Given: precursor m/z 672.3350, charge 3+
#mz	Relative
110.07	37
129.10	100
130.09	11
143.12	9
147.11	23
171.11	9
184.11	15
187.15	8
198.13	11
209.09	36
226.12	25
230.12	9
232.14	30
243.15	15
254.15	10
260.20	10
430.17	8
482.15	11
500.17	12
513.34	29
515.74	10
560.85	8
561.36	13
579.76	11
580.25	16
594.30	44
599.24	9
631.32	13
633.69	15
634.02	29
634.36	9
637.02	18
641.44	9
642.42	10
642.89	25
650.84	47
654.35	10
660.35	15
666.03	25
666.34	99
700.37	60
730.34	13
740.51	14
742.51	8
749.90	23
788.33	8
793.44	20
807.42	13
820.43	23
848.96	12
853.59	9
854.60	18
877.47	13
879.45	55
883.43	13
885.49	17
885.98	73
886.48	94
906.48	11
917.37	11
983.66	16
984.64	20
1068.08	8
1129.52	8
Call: QEGSDVVIAVRDDGGGIDGR 90%
Formula: C81H135N27O33
Calculated mass: 2013.9716 Da
Matched intensity: 30%
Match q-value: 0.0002
Protein match: Chemotaxis protein CheA (C3Y92_18970, A0A4P6HPI6)
Observed mass: 2013.983 Da
Order taken from the database: Q1-E2, G3-S4, A9-D13, G14-D18, G19-R20
Identified fragments: 232.14 y2; 631.32 y7; 594.30 y12++; 650.84 y13++; 700.37 y14++; 749.90 y15++; 807.42 y16++; 879.45 y18++; 500.17 b5-NH3; 599.24 b6-NH3; 883.43 b18-H2O++; 230.12 a2; 666.34 precursor-H2O+++
Probable co-eluting peptide: NKGQWDYHEIVKPGVLK, 3+, precursor 671.03. Ions: 147.11 y1; 243.15 b2; 260.20 y2; 513.34 y5; 641.44 y6; 740.51 y7; 853.59 y8

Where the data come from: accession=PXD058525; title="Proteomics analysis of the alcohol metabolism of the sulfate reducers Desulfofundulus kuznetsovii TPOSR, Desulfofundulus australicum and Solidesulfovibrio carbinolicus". Sample conditions: material: cells; genotype: wild type; treatment: electron donor: methanol; dose: 20 mM; medium: sulfate basal medium with cobalt and vitamin B12; time: mid-exponential phase. Digestion of the proteins employed trypsin. Recorded with HCD fragmentation (instrument: Orbitrap Exploris 480).